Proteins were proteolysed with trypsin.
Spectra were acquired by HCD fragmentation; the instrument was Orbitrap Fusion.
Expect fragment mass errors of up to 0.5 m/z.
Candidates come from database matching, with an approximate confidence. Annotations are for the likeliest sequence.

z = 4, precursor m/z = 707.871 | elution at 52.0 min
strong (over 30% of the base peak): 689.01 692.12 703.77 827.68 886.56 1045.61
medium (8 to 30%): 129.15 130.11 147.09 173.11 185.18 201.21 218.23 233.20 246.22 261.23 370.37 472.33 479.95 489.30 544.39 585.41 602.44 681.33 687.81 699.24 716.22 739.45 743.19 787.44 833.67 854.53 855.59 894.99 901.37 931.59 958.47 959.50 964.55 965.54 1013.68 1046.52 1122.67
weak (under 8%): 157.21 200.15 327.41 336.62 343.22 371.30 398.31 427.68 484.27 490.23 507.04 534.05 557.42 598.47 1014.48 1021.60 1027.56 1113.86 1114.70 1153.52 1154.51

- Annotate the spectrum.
  147.09 -> y1 +K; 218.23 -> y2 +A; 489.30 -> y5 +GTI; 602.44 -> y6 +L; 739.45 -> y7 +H; 370.37 -> y7++; 854.53 -> y8 +D; 427.68 -> y8++; 534.05 -> y10++ +VI; 598.47 -> y11++ +E; 886.56 -> y16++; 964.55 -> y18++ +GV; 1021.60 -> y19++ +N; 1122.67 -> y21++ +SD; 472.33 -> b4; 585.41 -> b5 +I; 336.62 -> b6++ +S; 787.44 -> b7 +D; 901.37 -> b8 +N; 958.47 -> b9 +G; 479.95 -> b9++; 1114.70 -> b11 +VG; 931.59 -> b17++; 1045.61 -> b19++ +ID; 833.67 -> b23+++; 894.99 -> b25+++ +IA; 200.15 -> y2-H2O; 201.21 -> y2-NH3; 343.22 -> a3; 557.42 -> a5; 129.15 -> a1 or y1-H2O; 703.77 -> p-H2O++++; 490.23 -> y5 isotope; 855.59 -> y8 isotope; 959.50 -> b9 isotope

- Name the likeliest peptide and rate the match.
  RTLTISDNGVGM[Oxidation]TRDEVIDHLGTIAK (confidence 0.99)

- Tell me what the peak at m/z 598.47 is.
  For m/z 598.47, the assignment is y11++: the last 11 residues (EVIDHLGTIAK), charge 2+.